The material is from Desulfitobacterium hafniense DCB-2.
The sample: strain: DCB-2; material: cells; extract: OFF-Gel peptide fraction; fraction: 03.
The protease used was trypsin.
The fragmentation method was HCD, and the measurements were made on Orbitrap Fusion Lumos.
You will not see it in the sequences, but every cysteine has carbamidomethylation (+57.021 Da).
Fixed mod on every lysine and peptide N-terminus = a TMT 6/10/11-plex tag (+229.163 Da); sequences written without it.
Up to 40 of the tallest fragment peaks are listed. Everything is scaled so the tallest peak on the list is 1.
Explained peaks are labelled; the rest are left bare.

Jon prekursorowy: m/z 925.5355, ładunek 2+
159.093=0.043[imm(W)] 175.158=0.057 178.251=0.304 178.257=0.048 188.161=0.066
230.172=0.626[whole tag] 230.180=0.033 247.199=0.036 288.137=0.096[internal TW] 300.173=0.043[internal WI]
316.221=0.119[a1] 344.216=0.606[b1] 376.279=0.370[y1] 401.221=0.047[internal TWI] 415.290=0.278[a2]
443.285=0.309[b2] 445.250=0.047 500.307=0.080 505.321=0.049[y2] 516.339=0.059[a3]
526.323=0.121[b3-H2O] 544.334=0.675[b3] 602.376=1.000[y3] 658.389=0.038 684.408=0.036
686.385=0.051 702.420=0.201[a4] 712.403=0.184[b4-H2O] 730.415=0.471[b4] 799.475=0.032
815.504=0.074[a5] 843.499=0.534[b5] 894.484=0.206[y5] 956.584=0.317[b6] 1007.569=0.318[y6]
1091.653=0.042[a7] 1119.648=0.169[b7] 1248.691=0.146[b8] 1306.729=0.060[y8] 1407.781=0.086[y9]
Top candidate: NVTWILYEPEK
Certainty: almost certain
Calculated mass: 1849.0391 Da; Share of listed intensity explained: 90%; Backbone bonds with an ion: 10 of 10; Organism: Desulfitobacterium hafniense